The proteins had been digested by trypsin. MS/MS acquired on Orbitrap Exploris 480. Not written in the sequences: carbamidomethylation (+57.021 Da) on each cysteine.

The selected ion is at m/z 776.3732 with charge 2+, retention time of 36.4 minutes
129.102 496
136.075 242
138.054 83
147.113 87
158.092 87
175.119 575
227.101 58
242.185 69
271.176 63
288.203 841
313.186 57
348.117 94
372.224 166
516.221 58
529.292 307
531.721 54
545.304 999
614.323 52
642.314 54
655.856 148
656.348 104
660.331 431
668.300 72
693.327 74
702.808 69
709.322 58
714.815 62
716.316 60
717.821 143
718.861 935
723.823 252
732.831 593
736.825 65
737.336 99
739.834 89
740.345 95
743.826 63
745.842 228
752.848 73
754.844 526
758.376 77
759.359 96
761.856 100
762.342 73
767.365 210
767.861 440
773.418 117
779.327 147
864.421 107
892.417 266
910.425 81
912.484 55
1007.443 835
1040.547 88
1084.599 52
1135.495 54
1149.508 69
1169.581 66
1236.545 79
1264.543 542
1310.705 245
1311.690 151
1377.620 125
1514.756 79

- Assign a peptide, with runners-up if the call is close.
  DSYEQRIN(deam)GAEIR
ID confidence: almost certain
Also possible: n/a

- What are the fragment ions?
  [(175.119, "y1"), (288.203, "y2"), (545.304, "y5"), (660.331, "y6"), (773.418, "y7"), (529.292, "y9(2+)"), (718.861, "y12(2+)"), (779.327, "b6"), (892.417, "b7"), (1007.443, "b8"), (1135.495, "b10"), (1264.543, "b11"), (1377.620, "b12"), (158.092, "y1-NH3"), (271.176, "y2-NH3"), (642.314, "y6-H2O"), (912.484, "y8-NH3"), (1040.547, "y9-NH3"), (1169.581, "y10-NH3"), (348.117, "b3-H2O"), (864.421, "a7"), (1236.545, "a11"), (767.365, "precursor-H2O(2+)"), (767.861, "precursor-NH3(2+)"), (136.075, "immonium Y")]